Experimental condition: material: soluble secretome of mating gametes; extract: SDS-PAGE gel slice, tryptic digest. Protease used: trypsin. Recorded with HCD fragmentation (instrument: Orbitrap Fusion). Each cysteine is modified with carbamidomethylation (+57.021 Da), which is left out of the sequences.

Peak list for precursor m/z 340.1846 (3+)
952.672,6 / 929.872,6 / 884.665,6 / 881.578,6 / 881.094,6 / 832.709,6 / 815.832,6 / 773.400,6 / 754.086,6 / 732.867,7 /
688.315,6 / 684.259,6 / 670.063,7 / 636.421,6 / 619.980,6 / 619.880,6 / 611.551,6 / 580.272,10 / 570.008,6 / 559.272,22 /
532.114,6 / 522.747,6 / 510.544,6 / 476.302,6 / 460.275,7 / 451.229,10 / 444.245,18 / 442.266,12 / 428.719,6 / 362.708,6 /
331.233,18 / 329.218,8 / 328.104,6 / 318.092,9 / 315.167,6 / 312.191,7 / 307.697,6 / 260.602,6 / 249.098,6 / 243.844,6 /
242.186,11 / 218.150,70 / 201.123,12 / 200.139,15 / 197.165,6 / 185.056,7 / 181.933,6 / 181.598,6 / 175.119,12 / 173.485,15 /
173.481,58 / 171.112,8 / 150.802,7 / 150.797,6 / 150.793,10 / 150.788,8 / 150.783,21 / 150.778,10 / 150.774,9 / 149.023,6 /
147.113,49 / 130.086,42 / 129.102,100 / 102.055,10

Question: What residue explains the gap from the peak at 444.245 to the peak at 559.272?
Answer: The residue matching the gap of 115.027 is aspartate (D), residue mass 115.027.

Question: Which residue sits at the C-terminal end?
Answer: Lysine, written K.

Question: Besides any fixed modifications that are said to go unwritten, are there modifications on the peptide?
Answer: Modifications to report: none.

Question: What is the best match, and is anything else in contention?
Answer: {"KLSDDEIAK": "99%"}

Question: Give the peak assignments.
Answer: 102.055 imm E, 129.102 y1-H2O, 130.086 y1-NH3, 147.113 y1, 200.139 y2-H2O, 201.123 y2-NH3, 218.150 y2, 242.186 b2, 312.191 b3-NH3, 318.092 int(SDD), 329.218 b3, 331.233 y3, 442.266 y4-H2O, 444.245 b4, 460.275 y4, 559.272 b5, 688.315 b6

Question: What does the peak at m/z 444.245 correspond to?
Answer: That's b4 at m/z 444.245, in other words the first 4 residues (KLSD), charge 1+.

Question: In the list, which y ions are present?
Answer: y1, y2, y3 and y4.